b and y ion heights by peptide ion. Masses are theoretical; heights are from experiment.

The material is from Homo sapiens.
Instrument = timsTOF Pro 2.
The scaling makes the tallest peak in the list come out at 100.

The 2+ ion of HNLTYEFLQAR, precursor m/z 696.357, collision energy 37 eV
365.193/69% (b3)
487.299/94% (y4)
634.367/100% (y5)
763.410/82% (y6)
905.415/59% (b7)
1027.521/58% (y8)
1254.648/28% (y10)

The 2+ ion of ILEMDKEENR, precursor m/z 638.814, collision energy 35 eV
227.175/36% (b2)
289.162/77% (y2)
356.218/75% (b3)
418.204/94% (y3)
547.247/100% (y4)
675.342/91% (y5)
790.369/90% (y6)
859.423/68% (b7)
921.409/56% (y7)
988.466/58% (b8)
1050.452/69% (y8)
1163.536/62% (y9)

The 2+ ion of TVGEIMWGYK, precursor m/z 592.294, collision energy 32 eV
201.123/26% (b2)
310.176/13% (y2)
367.198/12% (y3)
500.271/10% (b5)
553.277/32% (y4)
684.317/41% (y5)
797.401/63% (y6)
817.391/6% (b7)
926.444/15% (y7)
983.466/100% (y8)
1082.534/15% (y9)

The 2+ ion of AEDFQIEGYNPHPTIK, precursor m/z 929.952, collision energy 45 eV
316.114/30% (b3)
361.245/11% (y3)
458.297/92% (y4)
463.182/35% (b4)
591.241/95% (b5)
595.356/27% (y5)
692.409/41% (y6)
704.325/44% (b6)
806.452/52% (y7)
833.368/18% (b7)
890.389/9% (b8)
969.515/24% (y8)
1026.537/100% (y9)
1053.452/6% (b9)
1155.579/48% (y10)
1167.495/11% (b10)
1268.663/26% (y11)
1396.722/14% (y12)
1401.607/2% (b12)
1543.790/8% (y13)

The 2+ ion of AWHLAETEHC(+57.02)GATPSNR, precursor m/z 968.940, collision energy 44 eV
395.183/79% (b3)
473.247/21% (y4)
508.267/59% (b4)
574.294/87% (y5)
702.353/100% (y7)
708.346/46% (b6)
809.394/53% (b7)
862.384/33% (y8)
938.437/33% (b8)
999.443/67% (y9)
1128.485/38% (y10)
1292.548/73% (b11)
1358.575/74% (y12)

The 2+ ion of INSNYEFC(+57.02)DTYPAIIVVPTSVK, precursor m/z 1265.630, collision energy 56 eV
333.213/53% (y3)
429.209/100% (b4)
531.314/72% (y5)
630.382/20% (y6)
721.315/56% (b6)
729.451/69% (y7)
842.535/65% (y8)
955.619/39% (y9)
1123.708/49% (y11)
1387.820/53% (y13)
1662.877/19% (y15)